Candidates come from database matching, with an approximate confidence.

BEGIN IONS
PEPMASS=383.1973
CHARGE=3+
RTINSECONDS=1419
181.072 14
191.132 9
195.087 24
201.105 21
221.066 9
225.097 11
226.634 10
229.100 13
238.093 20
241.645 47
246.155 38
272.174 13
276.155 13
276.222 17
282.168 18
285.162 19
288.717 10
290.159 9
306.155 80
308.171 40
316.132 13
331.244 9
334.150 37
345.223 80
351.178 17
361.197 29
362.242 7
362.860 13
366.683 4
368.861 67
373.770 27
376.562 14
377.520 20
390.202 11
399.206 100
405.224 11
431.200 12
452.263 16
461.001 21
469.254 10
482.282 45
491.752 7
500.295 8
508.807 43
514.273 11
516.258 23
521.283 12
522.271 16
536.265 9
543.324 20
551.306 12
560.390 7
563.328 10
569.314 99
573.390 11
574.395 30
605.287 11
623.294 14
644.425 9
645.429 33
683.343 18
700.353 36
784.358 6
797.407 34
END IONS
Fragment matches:
246.155  y2 +AR
345.223  y3 +V
482.282  y4 +H
241.645  y4^2
569.314  y5 +S
285.162  y5^2
700.353  y6 +M
797.407  y7 +P
399.206  y7^2
181.072  b1 +(carb)-H
238.093  b2 +G
351.178  b3 +I
551.306  y5-H2O
276.155  y5-H2O^2
390.202  y7-H2O^2
377.520  prec-NH3^3
201.105  int. PM-CO
225.097  int. SH
229.100  int. PM
308.171  int. HVA
316.132  int. PMS
623.294  int. PMSHVA
Leading candidate: (carb)-HGIPMSHVAR
Posterior probability: 99%
Mods: carbamylation on the N-terminus
Formula: C48H78N18O13S
Precursor error: -1.4 ppm
Bond coverage: 8 of 9
Protein: Low molecular weight phosphotyrosine protein phosphatase (ACP1, P24666)
Residues: 67-76
Taxon: Homo sapiens
Residues the ladder does not order: A9-R10

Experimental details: Organism of origin: Homo sapiens. Recorded for this sample: strain: BT-474; material: cultured breast cancer cells; extract: full proteome, hydrophilic strong anion exchange fractionation; fraction: 1. Digestion enzyme: trypsin. Acquired with HCD fragmentation.